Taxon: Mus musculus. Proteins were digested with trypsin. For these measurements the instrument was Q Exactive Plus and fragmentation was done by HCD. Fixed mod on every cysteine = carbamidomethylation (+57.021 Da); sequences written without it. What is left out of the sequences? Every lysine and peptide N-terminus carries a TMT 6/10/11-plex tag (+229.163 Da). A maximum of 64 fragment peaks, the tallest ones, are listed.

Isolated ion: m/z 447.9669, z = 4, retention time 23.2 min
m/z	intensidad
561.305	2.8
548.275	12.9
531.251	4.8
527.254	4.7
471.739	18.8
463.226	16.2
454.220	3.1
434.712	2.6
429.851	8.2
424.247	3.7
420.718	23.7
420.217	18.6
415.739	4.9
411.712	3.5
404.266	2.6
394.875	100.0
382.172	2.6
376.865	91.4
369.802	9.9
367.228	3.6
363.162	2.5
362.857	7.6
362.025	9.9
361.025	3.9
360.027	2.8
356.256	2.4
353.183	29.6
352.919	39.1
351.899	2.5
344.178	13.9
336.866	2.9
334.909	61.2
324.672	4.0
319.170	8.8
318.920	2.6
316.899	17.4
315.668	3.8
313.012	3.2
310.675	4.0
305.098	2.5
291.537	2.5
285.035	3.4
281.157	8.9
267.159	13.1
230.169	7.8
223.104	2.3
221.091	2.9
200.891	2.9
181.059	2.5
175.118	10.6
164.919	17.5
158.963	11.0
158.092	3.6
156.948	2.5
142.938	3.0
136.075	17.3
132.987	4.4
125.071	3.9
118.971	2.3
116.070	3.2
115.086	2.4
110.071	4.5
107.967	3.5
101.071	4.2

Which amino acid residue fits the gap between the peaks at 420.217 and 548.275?
For a gap of 128.058, the match is glutamine (Q), with residue mass 128.059.

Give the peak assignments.
175.118: y_1 +R, 319.170: y_3 +GS, 420.217: y_4 +T, 548.275: y_5 +Q, 367.228: b_1 +H, 424.247: b_2 +G, 561.305: b_3 +H, 281.157: b_3^2, 324.672: b_4^2 +S, 353.183: b_5^2 +G, 434.712: b_6^2 +Y, 463.226: b_7^2 +G, 527.254: b_8^2 +Q, 158.092: y_1-NH3, 531.251: y_5-NH3, 315.668: b_4-H2O^2, 344.178: b_5-H2O^2, 454.220: b_7-H2O^2, 101.071: immonium Q, 110.071: immonium H, 136.075: immonium Y, 230.169: intact tag

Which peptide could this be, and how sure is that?
HGHSGYGQSTQTGSR (confidence 99%)

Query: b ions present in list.
b1, b2, b3, b4, b5, b6, b7 and b8.

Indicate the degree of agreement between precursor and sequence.
A theoretical m/z of 447.9698 puts the error at -6.5 ppm.